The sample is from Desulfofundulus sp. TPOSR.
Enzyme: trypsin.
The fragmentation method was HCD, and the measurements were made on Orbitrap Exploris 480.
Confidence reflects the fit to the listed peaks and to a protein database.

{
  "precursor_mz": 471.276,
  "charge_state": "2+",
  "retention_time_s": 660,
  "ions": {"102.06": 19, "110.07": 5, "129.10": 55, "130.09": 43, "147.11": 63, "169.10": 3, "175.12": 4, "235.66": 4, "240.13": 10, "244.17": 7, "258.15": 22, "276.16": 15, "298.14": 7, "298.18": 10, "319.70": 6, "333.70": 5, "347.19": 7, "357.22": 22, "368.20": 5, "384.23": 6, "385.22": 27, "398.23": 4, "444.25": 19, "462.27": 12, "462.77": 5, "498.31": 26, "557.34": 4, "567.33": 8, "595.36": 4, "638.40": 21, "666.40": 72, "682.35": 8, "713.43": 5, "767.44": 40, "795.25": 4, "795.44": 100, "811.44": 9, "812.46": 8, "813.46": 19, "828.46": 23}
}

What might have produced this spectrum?
IDRIPAEK [almost certain]

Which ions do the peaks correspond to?
102.06	imm E
129.10	y1-H2O
130.09	y1-NH3
147.11	y1
169.10	internal-PA
258.15	y2-H2O
276.16	y2
298.14	internal-PAE
298.18	b5^2+
333.70	b6^2+
347.19	y3
357.22	y6^2+
368.20	b3-NH3
385.22	b3
444.25	y4
462.27	precursor-H2O^2+
462.77	precursor-NH3^2+
498.31	b4
557.34	y5
595.36	b5
638.40	a6
666.40	b6
713.43	y6
767.44	a7
795.44	b7
811.44	y7-NH3
828.46	y7